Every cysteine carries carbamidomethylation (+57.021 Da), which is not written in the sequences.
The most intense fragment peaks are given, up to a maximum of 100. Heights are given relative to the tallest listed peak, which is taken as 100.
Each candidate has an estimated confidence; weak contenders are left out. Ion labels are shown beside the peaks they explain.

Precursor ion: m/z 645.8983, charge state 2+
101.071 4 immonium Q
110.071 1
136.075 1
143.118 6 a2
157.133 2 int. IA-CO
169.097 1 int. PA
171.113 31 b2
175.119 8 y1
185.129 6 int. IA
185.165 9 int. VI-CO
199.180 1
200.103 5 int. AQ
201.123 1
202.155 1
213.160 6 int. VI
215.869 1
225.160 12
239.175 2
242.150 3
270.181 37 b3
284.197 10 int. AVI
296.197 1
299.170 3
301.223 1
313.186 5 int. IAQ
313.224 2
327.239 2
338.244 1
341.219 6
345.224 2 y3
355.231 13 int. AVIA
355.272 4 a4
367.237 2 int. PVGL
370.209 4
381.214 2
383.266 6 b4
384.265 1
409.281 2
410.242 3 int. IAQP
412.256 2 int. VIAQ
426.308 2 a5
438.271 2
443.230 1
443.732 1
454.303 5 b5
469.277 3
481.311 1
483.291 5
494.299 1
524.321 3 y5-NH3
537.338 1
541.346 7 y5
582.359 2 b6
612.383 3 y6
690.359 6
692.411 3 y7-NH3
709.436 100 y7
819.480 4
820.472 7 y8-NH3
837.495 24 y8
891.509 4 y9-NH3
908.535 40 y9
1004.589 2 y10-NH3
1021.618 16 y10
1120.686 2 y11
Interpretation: VAVIAQPAPVGLR (high)
Modified residues: none
Monoisotopic mass: 1289.7820 Da
Mass error: +0.1 ppm
Share of listed intensity explained: 84%
Organism: Frankia alni
Observed mass: 1289.782 Da
Residues whose order the peaks leave open: V1-A2, P9-V10, G11-L12

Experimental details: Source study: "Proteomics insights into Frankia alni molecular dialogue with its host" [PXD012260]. Origin (species): Frankia alni ACN14a. The sample: strain: ACN14a. Protease for the digest: trypsin. MS instrument: Q Exactive.